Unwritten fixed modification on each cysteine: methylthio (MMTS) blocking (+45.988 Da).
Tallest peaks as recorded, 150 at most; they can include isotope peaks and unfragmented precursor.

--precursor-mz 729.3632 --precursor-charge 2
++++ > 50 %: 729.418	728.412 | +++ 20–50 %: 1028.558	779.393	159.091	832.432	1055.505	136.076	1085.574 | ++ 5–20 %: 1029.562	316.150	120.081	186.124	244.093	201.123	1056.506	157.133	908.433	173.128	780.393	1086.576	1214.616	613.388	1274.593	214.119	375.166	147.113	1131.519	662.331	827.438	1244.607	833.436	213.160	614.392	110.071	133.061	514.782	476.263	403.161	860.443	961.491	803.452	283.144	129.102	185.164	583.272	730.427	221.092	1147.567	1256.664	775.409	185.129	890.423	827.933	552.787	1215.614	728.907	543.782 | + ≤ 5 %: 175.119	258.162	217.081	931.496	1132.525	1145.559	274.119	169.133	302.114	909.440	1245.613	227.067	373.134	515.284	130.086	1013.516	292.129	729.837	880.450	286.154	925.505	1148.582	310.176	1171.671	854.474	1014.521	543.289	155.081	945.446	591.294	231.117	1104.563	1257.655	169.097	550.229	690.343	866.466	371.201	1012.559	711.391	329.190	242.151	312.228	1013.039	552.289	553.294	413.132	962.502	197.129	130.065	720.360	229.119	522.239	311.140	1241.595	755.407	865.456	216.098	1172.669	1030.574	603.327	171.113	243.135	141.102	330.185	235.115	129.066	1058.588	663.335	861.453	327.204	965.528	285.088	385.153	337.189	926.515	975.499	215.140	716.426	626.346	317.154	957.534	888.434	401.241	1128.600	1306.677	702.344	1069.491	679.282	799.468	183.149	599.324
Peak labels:
y1	175.119
y3	329.190
y4	476.263
y5	591.294
y6	662.331
y7	775.409
y8	832.432
y9	931.496
y10	1028.558
y10++	514.782
y11	1085.574
y11++	543.289
y12	1214.616
b2	244.093
b3	373.134
b2-NH3	227.067
b4-NH3	413.132
a2	216.098
p-H2O++	720.360
int. GLA	242.151
int. PVGLAD	553.294
Imm-F	120.081
y10++ M+1	515.284
y6 M+1	663.335
y8 M+1	833.436
y10 M+1	1029.562
y11 M+1	1086.576
y12 M+1	1215.614
Peptide matches:
- DQEGPVGLADFGPR | 0.90
Chemical formula: C63H96N18O22 | Monoisotopic mass: 1456.6947 Da | Precursor error: +11.8 ppm | Bonds covered: 11 of 13 | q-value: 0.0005 | Precursor neutral mass: 1456.712 Da

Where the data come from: The sample is from Rattus norvegicus. Peptides were produced with trypsin as the protease. Data were collected with HCD fragmentation on Orbitrap Exploris 480.